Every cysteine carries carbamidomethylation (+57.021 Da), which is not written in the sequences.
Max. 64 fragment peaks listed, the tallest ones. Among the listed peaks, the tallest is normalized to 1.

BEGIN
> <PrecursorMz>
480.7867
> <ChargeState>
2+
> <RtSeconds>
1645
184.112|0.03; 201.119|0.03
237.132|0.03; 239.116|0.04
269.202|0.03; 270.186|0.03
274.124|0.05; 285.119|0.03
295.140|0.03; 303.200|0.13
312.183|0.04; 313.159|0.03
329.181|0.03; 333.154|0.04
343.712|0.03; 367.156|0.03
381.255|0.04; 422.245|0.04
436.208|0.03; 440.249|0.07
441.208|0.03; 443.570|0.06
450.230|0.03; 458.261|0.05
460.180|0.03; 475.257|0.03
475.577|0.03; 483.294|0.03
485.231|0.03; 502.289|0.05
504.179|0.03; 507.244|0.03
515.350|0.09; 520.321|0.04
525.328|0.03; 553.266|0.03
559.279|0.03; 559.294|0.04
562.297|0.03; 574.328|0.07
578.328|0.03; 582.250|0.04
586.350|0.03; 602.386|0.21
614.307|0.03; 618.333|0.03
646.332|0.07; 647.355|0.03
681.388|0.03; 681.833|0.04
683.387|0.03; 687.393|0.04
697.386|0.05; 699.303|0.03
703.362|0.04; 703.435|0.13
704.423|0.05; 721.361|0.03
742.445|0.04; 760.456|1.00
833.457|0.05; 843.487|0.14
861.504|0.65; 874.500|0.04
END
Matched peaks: 303.200 -> y3, 515.350 -> y5, 602.386 -> y6, 703.435 -> y7, 760.456 -> y8, 861.504 -> y9, 742.445 -> y8-18, 843.487 -> y9-18, 422.245 -> y9-18^2, 697.386 -> b8-18
Suggested sequence: VTGTSVLGVK
Confidence: 99%
PTMs: none
Calculated mass: 959.5651 Da
Mass error: -6.6 ppm
Cleavages seen: 6 of 9
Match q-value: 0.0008
Protein: Proteasome subunit beta type-4 (PSMB4, P28070)
Observed mass: 959.559 Da
Cleavage: one end was not made by the enzyme
Residues whose order the peaks leave open: V6-L7, G8-K10

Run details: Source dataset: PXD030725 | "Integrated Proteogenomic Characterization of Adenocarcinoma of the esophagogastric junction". Biological source: Homo sapiens. Experimental condition: material: esophagogastric junction tissue. Digested with trypsin. Run on autoflex.